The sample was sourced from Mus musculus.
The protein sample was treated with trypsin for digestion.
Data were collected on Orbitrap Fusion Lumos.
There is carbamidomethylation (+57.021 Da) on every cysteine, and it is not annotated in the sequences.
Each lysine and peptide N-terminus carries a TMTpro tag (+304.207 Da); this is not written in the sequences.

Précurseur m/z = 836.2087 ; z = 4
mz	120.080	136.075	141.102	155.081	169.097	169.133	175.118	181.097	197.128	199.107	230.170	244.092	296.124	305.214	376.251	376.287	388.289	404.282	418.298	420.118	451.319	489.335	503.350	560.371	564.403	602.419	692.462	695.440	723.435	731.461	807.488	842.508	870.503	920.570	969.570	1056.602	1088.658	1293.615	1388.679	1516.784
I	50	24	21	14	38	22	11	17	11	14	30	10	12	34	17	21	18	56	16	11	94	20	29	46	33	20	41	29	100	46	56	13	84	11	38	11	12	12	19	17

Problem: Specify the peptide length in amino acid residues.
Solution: A total of 27 residues.

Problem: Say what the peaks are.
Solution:
723.435	b4
451.319	y1
870.503	b5
404.282	b1
807.488	y5
120.080	immonium F
560.371	b3
692.462	y4
969.570	b6
169.097	int(PA)
305.214	whole tag
564.403	y2
695.440	a4
503.350	b2
136.075	immonium Y
169.133	int(PV-CO)
141.102	int(PA-CO)
376.287	a1
1388.679	b10
181.097	int(PT-H2O)
199.107	int(PT)
155.081	int(GP)
842.508	a5
1088.658	y8
197.128	int(PV)
920.570	y6
1056.602	b7
420.118	int(SGCD)
244.092	int(N[+0.9840]GA)

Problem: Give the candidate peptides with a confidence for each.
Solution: VVGYFVSGCDPTIMGIGPVPAIN[+0.9840]GALK - 0.99

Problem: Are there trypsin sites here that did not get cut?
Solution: No, none.

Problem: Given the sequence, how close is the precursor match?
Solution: The computed m/z is 836.2088; the error is therefore -0.1 ppm.

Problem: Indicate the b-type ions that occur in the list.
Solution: b1, b2, b3, b4, b5, b6, b7 and b10.